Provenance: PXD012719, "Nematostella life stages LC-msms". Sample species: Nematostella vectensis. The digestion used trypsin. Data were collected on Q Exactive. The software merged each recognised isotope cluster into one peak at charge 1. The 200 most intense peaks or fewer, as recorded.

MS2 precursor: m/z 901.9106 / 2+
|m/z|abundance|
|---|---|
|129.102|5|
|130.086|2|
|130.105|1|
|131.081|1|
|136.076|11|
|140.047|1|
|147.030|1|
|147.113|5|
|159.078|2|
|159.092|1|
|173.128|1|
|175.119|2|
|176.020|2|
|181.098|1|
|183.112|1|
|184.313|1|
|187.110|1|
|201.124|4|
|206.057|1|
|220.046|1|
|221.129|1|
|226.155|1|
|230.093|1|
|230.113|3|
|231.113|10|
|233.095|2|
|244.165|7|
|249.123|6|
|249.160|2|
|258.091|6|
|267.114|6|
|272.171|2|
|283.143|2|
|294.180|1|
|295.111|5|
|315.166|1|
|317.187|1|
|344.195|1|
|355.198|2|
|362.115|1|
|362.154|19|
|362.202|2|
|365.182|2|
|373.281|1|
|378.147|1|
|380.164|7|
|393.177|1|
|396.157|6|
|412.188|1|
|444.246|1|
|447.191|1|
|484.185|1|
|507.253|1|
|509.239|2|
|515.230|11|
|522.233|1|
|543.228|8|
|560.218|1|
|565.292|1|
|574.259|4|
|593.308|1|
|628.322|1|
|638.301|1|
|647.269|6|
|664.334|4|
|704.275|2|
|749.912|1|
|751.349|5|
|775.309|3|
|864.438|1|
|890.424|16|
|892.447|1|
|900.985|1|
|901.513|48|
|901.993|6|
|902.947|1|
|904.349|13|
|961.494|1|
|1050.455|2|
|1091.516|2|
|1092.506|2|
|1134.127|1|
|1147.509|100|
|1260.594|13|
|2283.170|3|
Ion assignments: {"129.10": "y1-H2O", "130.09": "y1-NH3", "130.11": "y1-H2O M+1", "136.08": "imm Y", "147.11": "y1", "221.13": "a2", "226.16": "y2-H2O", "231.11": "b2-H2O", "233.10": "TM internal", "244.17": "y2", "249.12": "b2", "258.09": "PC(+57.02) internal", "267.11": "MY-CO internal", "295.11": "MY internal", "355.20": "y3-H2O", "362.15": "b3-H2O", "378.15": "TMY-H2O internal", "380.16": "b3", "396.16": "TMY internal", "444.25": "y4", "447.19": "PEGY internal", "484.19": "PC(+57.02)PE internal", "515.23": "a4", "543.23": "b4", "574.26": "y10^2+", "638.30": "b5-H2O", "647.27": "PEGYAE internal", "664.33": "y6", "704.28": "PC(+57.02)PEGY internal", "890.42": "y8", "1050.46": "y9", "1147.51": "y10", "1260.59": "y11"}
Candidate: FTMYIPC(+57.02)PEGYAEPK
Match probability: 99%
Alternatives: none close
Chemical formula: C83H119N17O24S2
Error: +0.6 ppm
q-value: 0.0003
Source protein: Bardet-Biedl syndrome 2 protein homolog (NEMVEDRAFT_v1g235159, A7S9V7)
Protein positions: 464-478
Measured neutral mass: 1801.807 Da